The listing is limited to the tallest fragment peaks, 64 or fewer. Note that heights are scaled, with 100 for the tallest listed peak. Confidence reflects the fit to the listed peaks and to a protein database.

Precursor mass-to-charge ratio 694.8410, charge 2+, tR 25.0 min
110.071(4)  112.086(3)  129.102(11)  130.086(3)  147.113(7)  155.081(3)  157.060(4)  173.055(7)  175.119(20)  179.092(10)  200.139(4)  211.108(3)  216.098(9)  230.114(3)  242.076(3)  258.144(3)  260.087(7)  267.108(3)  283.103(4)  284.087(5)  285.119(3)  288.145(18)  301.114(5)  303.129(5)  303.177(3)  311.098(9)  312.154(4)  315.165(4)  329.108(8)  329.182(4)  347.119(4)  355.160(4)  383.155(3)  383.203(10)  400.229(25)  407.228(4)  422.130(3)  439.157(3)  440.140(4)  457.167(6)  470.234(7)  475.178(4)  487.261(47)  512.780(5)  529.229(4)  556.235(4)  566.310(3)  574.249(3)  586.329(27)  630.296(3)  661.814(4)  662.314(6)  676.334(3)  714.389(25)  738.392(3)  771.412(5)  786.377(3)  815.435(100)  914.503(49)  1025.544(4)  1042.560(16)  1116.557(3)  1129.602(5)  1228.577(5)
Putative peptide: GDSSQVTQVSPQR (confidence 99%)
Mods: none | Molecular formula: C55H93N19O23 | Precursor error: -1.2 ppm | Intensity explained: 72% | Bonds covered: 11 of 12 | Source protein: Integrin beta-3 (ITGB3, P05106) | Residues: 101-113 | Measured neutral mass: 1387.667 Da
Peak labels: 815.44 y7 | 914.50 y8 | 487.26 y4 | 586.33 y5 | 714.39 y6 | 400.23 y3 | 175.12 y1 | 1042.56 y9 | 383.20 y3-NH3 | 216.10 internal SQ | 329.11 b4-H2O | 260.09 b3 | 173.06 b2 | 470.23 y4-NH3 | 457.17 b5-H2O | 303.13 internal SSQ | 512.78 y9-H2O++ | 1129.60 y10 | 1025.54 y9-NH3 | 347.12 b4 | 556.24 b6-H2O | 475.18 b5 | 329.18 internal QVT | 315.17 internal SQV | 574.25 b6 | 112.09 immonium R-NH3 | 285.12 internal SSQ-H2O | 242.08 b3-H2O | 230.11 internal TQ | 303.18 y2

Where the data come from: Species: Homo sapiens. Sample conditions: clinical group: histologically normal; time: adult; material: platelets; extract: SDS-PAGE gel protein fractionation; method: gel fractionation, LTQ Orbitrap Elite; fraction: 06. Peptide fragmentation: HCD.